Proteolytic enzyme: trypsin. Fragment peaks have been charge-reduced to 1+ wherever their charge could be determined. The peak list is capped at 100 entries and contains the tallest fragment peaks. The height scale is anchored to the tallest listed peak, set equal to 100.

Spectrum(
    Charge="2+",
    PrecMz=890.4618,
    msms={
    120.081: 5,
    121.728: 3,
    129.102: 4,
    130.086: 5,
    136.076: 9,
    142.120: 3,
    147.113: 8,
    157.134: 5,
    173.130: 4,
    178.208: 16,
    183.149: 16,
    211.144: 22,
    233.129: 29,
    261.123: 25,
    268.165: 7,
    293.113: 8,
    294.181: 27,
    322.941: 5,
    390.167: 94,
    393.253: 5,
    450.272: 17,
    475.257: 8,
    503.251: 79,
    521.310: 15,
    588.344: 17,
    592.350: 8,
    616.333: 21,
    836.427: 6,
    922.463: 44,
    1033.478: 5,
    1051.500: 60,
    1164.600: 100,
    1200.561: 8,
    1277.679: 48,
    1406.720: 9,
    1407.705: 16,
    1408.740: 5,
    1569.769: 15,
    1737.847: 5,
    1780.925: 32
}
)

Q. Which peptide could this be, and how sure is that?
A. IPYEILESNEAAGVFK
Match probability: 99%

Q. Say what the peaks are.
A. 120.081: Imm-F, 129.102: y1-H2O, 130.086: y1-NH3, 136.076: Imm-Y, 147.113: y1, 183.149: a2, 211.144: b2, 233.129: internal PY-CO, 261.123: internal PY, 293.113: internal YE, 294.181: y2, 390.167: internal PYE, 393.253: y3, 450.272: y4, 475.257: a4, 503.251: b4, 521.310: y5, 588.344: a5, 592.350: y6, 616.333: b5, 922.463: y9, 1051.500: y10, 1164.600: y11, 1277.679: y12, 1406.720: y13, 1569.769: y14